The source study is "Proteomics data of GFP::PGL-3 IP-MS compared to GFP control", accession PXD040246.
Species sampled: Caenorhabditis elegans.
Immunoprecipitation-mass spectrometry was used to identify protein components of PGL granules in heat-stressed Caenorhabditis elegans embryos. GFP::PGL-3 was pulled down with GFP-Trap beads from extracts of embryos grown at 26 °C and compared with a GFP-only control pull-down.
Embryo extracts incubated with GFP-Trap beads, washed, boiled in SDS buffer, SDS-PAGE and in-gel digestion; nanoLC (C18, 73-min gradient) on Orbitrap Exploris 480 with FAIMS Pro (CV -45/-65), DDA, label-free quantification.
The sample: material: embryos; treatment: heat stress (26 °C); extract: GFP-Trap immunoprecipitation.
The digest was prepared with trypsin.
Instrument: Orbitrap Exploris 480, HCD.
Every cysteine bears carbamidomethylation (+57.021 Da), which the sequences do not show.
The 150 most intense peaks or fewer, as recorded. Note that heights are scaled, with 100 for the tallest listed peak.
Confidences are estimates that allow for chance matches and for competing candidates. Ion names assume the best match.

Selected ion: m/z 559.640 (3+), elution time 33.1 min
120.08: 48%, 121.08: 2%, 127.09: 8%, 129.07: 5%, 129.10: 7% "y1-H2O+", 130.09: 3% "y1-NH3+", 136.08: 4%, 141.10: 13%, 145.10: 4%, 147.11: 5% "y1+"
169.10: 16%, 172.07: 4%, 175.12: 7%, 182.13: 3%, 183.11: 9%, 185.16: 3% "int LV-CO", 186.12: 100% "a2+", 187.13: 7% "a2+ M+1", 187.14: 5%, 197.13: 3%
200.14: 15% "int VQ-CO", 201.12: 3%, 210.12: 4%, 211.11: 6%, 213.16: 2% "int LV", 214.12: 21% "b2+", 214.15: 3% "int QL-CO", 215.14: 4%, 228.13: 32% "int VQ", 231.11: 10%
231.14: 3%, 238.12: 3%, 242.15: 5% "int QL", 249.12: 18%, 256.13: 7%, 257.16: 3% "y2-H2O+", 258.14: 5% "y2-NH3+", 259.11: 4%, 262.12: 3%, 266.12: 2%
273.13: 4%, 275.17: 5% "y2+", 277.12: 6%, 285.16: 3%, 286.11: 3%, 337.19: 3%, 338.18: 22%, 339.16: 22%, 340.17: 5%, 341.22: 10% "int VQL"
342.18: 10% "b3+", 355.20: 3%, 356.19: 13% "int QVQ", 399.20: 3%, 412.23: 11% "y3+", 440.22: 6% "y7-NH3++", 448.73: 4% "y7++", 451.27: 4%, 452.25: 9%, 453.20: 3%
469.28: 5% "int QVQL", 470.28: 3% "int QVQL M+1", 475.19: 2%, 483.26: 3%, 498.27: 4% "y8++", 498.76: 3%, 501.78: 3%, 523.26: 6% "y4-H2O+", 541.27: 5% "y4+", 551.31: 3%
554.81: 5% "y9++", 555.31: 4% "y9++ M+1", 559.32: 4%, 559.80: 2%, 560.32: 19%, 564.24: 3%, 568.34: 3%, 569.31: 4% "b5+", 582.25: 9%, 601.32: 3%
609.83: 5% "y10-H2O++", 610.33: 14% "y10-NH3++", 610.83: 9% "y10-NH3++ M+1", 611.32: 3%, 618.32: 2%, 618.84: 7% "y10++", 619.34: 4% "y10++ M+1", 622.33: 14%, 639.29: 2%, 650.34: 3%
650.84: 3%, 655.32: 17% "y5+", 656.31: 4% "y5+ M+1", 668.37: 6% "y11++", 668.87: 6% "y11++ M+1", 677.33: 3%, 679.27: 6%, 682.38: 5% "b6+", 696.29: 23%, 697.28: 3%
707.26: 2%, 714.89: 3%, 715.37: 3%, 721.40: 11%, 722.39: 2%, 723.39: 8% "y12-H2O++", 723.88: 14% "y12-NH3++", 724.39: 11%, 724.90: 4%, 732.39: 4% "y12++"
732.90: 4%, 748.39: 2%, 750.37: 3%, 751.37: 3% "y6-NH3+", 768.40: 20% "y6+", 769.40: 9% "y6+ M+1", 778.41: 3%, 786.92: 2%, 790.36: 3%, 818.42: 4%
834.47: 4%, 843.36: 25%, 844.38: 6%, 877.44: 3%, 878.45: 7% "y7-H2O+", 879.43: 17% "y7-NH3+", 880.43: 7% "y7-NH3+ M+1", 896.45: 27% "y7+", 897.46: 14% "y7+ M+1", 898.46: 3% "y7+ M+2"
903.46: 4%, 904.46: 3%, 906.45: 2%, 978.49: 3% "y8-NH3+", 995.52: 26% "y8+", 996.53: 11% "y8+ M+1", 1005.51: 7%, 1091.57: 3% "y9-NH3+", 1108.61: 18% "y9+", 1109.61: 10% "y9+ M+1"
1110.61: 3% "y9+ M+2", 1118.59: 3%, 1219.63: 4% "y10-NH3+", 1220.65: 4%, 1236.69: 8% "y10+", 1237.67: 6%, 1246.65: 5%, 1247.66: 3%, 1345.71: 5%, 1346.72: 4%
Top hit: NVQVQLVQLNEHQK [very strong, 99%]
Calculated mass: 1675.9006 Da
Matched intensity: 52%
Backbone bonds with an ion: 12 of 13
Neutral mass: 1675.898 Da